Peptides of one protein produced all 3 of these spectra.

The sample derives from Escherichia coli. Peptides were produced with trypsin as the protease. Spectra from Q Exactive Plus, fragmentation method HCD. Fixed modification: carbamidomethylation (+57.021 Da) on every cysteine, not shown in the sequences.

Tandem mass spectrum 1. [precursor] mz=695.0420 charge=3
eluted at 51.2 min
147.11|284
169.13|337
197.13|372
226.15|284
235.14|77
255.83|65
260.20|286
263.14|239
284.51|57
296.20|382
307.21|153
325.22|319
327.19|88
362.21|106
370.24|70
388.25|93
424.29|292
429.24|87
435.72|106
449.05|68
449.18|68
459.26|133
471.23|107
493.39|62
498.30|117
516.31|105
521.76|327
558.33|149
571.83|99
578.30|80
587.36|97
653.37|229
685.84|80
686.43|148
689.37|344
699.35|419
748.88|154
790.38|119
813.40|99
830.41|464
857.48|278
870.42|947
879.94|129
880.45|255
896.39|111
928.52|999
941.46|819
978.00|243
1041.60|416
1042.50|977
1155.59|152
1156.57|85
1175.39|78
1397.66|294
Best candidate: KPVVYVGGGAITAGCHQQLK
Reliability: 99%
Fragment annotation:
147.11  y1
169.13  int. PV-CO
197.13  int. PV
226.15  b2
235.14  int. VY-CO
260.20  y2
263.14  int. VY
296.20  int. PVV
307.21  b3-H2O
325.22  b3
327.19  y5 2+
362.21  int. VVY
370.24  y3-H2O
388.25  y3
424.29  b4
429.24  b9 2+
435.72  y7 2+
459.26  int. PVVY
471.23  y8 2+
498.30  y4-H2O
516.31  y4
521.76  y9 2+
571.83  b12 2+
578.30  y10 2+
587.36  b5
653.37  y5
686.43  b6
689.37  p-NH3 3+
699.35  y14 2+
748.88  y15 2+
813.40  y6
830.41  y16 2+
857.48  b9
870.42  y7
879.94  y17 2+
928.52  b10
941.46  y8
978.00  y19 2+
1041.60  b11
1042.50  y9
1155.59  y10

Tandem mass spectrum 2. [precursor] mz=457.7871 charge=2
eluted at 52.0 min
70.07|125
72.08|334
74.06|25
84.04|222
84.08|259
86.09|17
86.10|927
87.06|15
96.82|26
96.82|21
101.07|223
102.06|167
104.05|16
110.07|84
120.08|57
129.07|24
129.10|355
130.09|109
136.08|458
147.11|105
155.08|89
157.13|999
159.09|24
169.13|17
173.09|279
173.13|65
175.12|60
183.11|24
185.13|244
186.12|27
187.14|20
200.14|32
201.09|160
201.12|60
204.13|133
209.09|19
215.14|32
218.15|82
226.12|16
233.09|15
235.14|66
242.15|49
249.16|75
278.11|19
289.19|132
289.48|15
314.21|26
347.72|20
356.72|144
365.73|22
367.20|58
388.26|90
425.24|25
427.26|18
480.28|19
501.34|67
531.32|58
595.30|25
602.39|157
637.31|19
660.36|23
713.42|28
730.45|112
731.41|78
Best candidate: ALQTLVAAK
Reliability: 99%
Fragment annotation:
72.08  V immonium
74.06  T immonium
84.04  Q-NH3 immonium
84.08  K-NH3 immonium
86.10  L/I immonium
101.07  Q immonium
129.10  y1-H2O
130.09  y1-NH3
147.11  y1
157.13  a2
185.13  b2
187.14  int. TL-CO
200.14  y2-H2O
201.12  y2-NH3
215.14  int. TL
218.15  y2
242.15  int. LQ
289.19  y3
314.21  int. TLV
356.72  y7-H2O 2+
365.73  y7 2+
388.26  y4
501.34  y5
602.39  y6
713.42  y7-NH3
730.45  y7

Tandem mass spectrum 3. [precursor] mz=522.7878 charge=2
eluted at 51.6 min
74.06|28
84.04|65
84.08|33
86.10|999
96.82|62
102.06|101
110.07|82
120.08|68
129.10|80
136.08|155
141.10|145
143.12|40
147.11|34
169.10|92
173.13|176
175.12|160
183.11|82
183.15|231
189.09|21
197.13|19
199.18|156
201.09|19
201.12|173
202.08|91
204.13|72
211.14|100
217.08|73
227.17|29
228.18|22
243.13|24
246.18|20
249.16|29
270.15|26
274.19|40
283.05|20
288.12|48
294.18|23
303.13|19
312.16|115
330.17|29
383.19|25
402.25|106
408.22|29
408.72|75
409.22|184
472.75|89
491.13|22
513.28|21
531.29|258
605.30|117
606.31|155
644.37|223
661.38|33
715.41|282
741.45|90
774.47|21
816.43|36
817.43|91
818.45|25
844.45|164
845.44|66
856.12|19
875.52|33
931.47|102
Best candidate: LSEALEQVR
Reliability: 99%
Fragment annotation:
84.04  E-H2O immonium
86.10  L/I immonium
102.06  E immonium
173.13  a2
175.12  y1
183.11  b2-H2O
189.09  int. SE-CO
201.09  int. EA
201.12  b2
217.08  int. SE
243.13  int. LE
274.19  y2
312.16  b3-H2O
330.17  b3
383.19  b4-H2O
402.25  y3
513.28  y4-H2O
531.29  y4
644.37  y5
715.41  y6
844.45  y7
931.47  y8

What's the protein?
Acetolactate synthase isozyme 3 large subunit (ilvI, P00893).

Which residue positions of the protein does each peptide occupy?
ALQTLVAAK (199-207), KPVVYVGGGAITAGCHQQLK (208-227), LSEALEQVR (528-536).

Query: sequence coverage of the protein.
Sequence coverage: 38/574 residues, 7%.